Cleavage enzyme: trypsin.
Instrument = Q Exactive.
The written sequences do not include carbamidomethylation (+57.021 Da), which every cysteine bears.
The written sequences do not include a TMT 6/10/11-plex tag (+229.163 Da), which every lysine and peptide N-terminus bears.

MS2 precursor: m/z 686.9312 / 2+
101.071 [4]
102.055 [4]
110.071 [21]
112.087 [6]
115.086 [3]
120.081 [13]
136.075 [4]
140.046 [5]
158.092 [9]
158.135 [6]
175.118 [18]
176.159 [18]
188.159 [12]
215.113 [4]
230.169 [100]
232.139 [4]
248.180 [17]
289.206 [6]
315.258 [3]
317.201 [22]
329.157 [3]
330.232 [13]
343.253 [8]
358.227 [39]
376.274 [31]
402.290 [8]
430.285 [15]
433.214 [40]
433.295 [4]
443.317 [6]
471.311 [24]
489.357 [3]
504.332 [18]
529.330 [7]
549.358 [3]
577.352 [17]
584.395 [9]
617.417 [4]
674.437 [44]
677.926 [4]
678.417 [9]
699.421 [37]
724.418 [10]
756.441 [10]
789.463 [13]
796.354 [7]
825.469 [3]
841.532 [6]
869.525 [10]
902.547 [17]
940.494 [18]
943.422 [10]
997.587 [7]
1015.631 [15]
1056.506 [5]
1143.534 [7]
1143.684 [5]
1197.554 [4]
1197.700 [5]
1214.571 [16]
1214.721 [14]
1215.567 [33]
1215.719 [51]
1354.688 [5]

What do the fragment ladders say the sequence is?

Precursor (2+) at m/z 686.9312: neutral mass 1371.848 Da.

In the y series, reading runs from the C-terminus and begins at water plus a proton (19.018):
y1 376.274: +357.256 = K(+229.16)
y2 504.332: +128.058 = Q
y3 617.417: +113.085 = L/I
y4 674.437: +57.020 = G
y5 789.463: +115.026 = D
y6 902.547: +113.084 = L/I
y7 1015.631: +113.084 = L/I
From the final y ion to the whole peptide (MH+): 357.22 = Q with the terminal +229.16

The b-ion series, read from the N-terminus, with a start of 1.007 (one proton):
b1 358.227: +357.220 = Q with the terminal +229.16
b2 471.311: +113.084 = L/I
b3 584.395: +113.084 = L/I
b4 699.421: +115.026 = D
b5 756.441: +57.020 = G
b6 869.525: +113.084 = L/I
b7 997.587: +128.062 = Q
End of the b ladder to MH+ - H2O: 357.26 = K(+229.16)

The matched sequence, QILDGIQK, has a theoretical mass of 1371.849 Da. The steps do not tell L from I, so the letters chosen there are not shown by the ladders.

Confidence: 99%
Explained peaks: {"376.274": "y1", "504.332": "y2", "617.417": "y3", "674.437": "y4", "789.463": "y5", "902.547": "y6", "1015.631": "y7", "358.227": "b1", "471.311": "b2", "584.395": "b3", "699.421": "b4", "756.441": "b5", "869.525": "b6", "997.587": "b7", "330.232": "a1", "443.317": "a2", "841.532": "a6", "677.926": "p-H2O^2", "678.417": "p-NH3^2", "101.071": "imm. Q", "230.169": "whole tag"}